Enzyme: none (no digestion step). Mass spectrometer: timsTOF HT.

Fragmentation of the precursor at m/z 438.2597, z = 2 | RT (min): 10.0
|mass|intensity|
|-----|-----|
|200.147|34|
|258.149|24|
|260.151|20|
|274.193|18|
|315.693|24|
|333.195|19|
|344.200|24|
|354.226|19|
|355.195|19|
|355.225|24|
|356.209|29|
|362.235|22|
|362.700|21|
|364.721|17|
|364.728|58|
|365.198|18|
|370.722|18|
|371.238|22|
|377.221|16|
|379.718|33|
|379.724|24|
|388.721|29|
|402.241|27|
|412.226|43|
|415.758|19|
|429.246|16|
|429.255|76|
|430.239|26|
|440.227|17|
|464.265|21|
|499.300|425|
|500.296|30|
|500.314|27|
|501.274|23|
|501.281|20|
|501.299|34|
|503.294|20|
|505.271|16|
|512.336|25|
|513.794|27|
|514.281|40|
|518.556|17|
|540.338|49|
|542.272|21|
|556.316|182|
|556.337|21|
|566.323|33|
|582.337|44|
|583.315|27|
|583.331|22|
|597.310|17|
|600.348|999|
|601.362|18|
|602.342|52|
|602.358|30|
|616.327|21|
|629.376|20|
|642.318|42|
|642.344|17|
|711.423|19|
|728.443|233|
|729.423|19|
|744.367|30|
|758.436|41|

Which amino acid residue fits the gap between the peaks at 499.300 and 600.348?
Observed difference: 101.048. Matching residue: threonine (T). Residue mass: 101.048.

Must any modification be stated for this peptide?
Negative.

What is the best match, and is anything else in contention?
FKTPRGAV (0.99)

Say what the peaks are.
402.24 [y4] | 499.30 [y5] | 600.35 [y6] | 728.44 [y7] | 364.72 [y7++] | 377.22 [b3] | 315.69 [b5++] | 344.20 [b6++] | 758.44 [b7] | 379.72 [b7++] | 582.34 [y6-H2O] | 583.32 [y6-NH3] | 711.42 [y7-NH3] | 356.21 [y7-NH3++] | 429.26 [parent-H2O++]

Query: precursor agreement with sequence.
The calculated m/z is 438.2585, so the error is +2.7 ppm.

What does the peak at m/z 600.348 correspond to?
The peak at m/z 600.348 is the ion y6, which here means the last 6 residues (TPRGAV), charge 1+.

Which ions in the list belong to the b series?
b3, b5, b6 and b7.